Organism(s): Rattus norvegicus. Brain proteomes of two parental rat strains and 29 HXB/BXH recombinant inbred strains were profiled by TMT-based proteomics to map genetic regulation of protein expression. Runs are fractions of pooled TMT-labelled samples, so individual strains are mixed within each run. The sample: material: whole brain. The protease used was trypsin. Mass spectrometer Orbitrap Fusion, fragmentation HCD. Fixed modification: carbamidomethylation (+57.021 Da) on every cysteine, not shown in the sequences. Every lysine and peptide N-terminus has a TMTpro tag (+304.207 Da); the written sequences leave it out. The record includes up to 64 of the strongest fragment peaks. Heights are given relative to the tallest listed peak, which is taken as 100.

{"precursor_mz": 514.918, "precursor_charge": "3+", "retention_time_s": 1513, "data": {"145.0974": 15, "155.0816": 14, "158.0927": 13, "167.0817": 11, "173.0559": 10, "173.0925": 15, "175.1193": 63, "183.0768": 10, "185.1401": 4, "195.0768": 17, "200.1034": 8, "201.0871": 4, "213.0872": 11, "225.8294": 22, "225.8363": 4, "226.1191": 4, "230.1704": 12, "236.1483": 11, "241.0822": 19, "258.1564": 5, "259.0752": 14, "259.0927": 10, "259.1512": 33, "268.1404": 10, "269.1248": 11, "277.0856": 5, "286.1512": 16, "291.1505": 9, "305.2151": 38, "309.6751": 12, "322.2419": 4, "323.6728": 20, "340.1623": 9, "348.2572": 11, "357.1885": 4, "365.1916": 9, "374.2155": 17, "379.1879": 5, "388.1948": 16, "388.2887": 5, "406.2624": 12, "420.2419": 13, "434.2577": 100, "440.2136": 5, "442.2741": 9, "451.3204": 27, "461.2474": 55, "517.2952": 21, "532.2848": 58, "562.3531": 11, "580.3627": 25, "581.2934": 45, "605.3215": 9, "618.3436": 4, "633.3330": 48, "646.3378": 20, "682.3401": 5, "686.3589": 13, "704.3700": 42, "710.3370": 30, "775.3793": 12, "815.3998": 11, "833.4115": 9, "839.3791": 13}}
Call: EM[+15.9949]EEATASAQR (near certain, 99%)
Modifications: oxidation on M2; Formula: C55[13C]7H104N16[15N]2O25S; Calculated monoisotopic mass: 1541.7316 Da; Matched intensity: 67%; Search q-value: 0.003; Protein match: Vacuolar protein sorting-associated protein 18 homolog (Vps18, F7F0E9); Residues: 822-832; Organism: Rattus norvegicus; Precursor neutral mass: 1541.732 Da; Order not shown by the fragments: A9-Q10
Annotated peaks:
434.2577: b1
175.1193: y1
532.2848: y5
461.2474: y4
633.3330: y6
581.2934: b2
704.3700: y7
305.2151: intact tag
710.3370: b3
517.2952: b2-CH4SO
646.3378: b3-CH4SO
241.0822: internal EE-H2O
374.2155: y3
286.1512: y2-NH3
173.0925: internal AT
145.0974: internal AT-CO
259.0752: internal M[+15.9949]E-H2O
155.0816: internal AT-H2O
686.3589: y7-H2O
158.0927: y1-NH3
839.3791: b4
775.3793: b4-CH4SO
406.2624: a1
815.3998: y8-H2O
183.0768: internal EA-H2O
259.0927: internal EE
833.4115: y8
200.1034: internal AQ
277.0856: internal M[+15.9949]E
682.3401: a3
201.0871: internal EA
357.1885: y3-NH3